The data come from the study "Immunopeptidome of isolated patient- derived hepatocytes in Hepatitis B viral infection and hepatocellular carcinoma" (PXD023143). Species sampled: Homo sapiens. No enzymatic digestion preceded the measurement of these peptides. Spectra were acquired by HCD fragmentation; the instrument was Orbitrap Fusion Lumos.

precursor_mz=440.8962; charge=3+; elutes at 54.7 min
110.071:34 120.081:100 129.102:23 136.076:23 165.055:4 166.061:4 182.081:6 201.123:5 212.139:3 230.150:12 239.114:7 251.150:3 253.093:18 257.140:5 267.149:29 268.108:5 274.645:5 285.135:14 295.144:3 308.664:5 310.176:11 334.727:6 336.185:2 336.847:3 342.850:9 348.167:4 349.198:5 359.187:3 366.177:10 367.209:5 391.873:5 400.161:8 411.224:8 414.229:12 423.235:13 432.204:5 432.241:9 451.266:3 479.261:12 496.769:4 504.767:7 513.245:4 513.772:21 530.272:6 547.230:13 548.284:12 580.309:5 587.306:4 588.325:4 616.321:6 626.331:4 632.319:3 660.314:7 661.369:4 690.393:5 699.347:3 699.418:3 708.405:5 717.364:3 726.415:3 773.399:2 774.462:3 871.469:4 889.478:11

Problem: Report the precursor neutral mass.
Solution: M = (m/z − 1.00728) × 3 = 1319.667 Da.

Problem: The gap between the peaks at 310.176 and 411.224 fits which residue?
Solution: The peaks are 101.048 apart, matching threonine (T) with residue mass 101.048.

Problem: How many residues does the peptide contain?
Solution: 10 residues in total.

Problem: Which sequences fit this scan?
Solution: FFHDILHTKY [99%]

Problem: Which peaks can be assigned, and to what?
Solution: imm H = 110.071, imm F = 120.081, imm Y = 136.076, y1 = 182.081, internal TK-H2O = 212.139, internal TK = 230.150, internal HT = 239.114, internal LH = 251.150, internal HD = 253.093, internal FH-CO = 257.140, a2 = 267.149, y4^2 = 274.645, internal FH = 285.135, b2 = 295.144, y2 = 310.176, y8^3 = 342.850, internal HTK-H2O = 349.198, internal HDI = 366.177, internal HTK = 367.209, y9^3 = 391.873, internal FHD = 400.161, y3 = 411.224, b3 = 432.204, internal HDIL = 479.261, y8-H2O^2 = 504.767, internal FHDI = 513.245, y8^2 = 513.772, y4-H2O = 530.272, b4 = 547.230, y4 = 548.284, y9^2 = 587.306, a5 = 632.319, b5 = 660.314, y5 = 661.369, b6 = 773.399, y7-H2O = 871.469, y7 = 889.478